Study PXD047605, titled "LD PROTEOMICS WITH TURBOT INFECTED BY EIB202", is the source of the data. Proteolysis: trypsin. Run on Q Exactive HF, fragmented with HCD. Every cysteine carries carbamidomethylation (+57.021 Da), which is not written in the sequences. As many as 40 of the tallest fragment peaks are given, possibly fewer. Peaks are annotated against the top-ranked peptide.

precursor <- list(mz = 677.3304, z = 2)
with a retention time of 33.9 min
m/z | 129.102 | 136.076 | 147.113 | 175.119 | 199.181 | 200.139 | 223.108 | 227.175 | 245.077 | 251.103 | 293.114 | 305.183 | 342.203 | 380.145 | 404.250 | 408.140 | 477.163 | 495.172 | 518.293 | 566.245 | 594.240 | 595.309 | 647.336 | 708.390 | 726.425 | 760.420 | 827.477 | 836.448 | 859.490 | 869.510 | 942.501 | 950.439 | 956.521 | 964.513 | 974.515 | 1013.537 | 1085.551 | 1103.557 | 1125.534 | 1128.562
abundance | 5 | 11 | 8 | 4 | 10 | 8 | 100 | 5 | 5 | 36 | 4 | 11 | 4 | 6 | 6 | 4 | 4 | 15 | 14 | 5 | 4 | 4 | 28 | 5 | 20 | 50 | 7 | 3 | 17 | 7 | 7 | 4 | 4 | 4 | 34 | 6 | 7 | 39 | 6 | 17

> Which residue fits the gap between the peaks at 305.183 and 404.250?
The distance between the peaks is 99.067, which fits the residue mass of valine (V), 99.068.

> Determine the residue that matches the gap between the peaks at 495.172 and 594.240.
It works out to 99.068, which fits valine (V) (residue mass 99.068).

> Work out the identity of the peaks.
* 129.102 = y1-H2O
* 136.076 = immonium Y
* 147.113 = y1
* 223.108 = a2
* 245.077 = ED internal
* 251.103 = b2
* 293.114 = YE internal
* 305.183 = y3
* 342.203 = VLE internal
* 380.145 = b3
* 404.250 = y4
* 408.140 = YED internal
* 477.163 = b4-H2O
* 495.172 = b4
* 518.293 = y5
* 566.245 = a5
* 594.240 = b5
* 647.336 = y6
* 760.420 = y7
* 859.490 = y8
* 974.515 = y9
* 1085.551 = y10-H2O
* 1103.557 = y10

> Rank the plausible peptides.
SYEDVLENVGTK - confident

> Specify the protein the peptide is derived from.
3-mercaptopyruvate sulfurtransferase (F2P81_014774, A0A6A4SN22), residues 163 to 174; the same sequence is also encoded elsewhere (other genes: 5).

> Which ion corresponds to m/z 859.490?
The peak at m/z 859.490 is the ion y8, which here means the last 8 residues (VLENVGTK), charge 1+.

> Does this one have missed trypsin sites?
No missed sites.